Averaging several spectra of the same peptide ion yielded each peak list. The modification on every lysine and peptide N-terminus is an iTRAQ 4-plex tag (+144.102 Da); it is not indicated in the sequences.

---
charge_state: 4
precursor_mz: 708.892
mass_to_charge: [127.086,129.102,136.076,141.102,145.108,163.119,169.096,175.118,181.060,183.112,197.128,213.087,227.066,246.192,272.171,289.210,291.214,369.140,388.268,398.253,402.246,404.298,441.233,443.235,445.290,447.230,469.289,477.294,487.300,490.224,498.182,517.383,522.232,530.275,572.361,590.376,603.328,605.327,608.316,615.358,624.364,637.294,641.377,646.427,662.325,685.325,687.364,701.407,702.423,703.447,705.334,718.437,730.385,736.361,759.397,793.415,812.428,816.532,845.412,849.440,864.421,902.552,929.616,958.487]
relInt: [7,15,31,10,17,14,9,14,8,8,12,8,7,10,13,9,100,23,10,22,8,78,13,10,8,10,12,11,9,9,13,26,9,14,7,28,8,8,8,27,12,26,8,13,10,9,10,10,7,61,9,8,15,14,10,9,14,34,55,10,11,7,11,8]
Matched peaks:
291.214: y1
404.298: y2
517.383: y3
646.427: y4
703.447: y5
816.532: y6
929.616: y7
487.300: b4
615.358: b5
730.385: b6
845.412: b7
958.487: b8
398.253: b3-H2O
469.289: b4-H2O
388.268: a3
145.108: whole tag
Sequence: VATAQDDITGDGTTSNVLIIGELLK
Certainty: high
PTMs: only the fixed ones
Chemical formula: C117[13C]6H210N30[15N]2O43
Monoisotopic mass: 2831.5372 Da

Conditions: Sample source (organism): Plasmodium falciparum. Fragmentation method: HCD.